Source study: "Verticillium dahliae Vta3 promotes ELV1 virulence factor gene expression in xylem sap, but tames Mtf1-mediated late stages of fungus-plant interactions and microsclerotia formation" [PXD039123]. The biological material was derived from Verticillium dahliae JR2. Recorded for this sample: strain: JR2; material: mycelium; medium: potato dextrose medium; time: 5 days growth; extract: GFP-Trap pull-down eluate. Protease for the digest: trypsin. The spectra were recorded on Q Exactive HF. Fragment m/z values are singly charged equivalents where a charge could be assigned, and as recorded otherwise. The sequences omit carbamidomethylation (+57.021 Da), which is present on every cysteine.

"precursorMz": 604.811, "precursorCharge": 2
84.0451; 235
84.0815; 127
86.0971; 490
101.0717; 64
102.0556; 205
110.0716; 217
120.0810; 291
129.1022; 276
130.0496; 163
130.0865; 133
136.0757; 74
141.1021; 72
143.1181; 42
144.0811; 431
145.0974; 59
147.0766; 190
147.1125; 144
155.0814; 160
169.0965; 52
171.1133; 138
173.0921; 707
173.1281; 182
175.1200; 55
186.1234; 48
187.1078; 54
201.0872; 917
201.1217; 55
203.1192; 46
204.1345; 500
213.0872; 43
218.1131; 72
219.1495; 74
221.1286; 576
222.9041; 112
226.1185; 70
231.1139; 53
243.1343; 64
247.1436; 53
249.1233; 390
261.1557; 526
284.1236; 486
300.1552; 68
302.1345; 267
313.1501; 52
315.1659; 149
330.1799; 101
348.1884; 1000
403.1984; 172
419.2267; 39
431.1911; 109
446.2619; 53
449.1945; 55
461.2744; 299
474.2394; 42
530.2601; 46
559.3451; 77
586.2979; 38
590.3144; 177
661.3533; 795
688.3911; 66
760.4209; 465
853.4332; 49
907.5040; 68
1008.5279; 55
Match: no reliable match
Observed mass: 1207.607 Da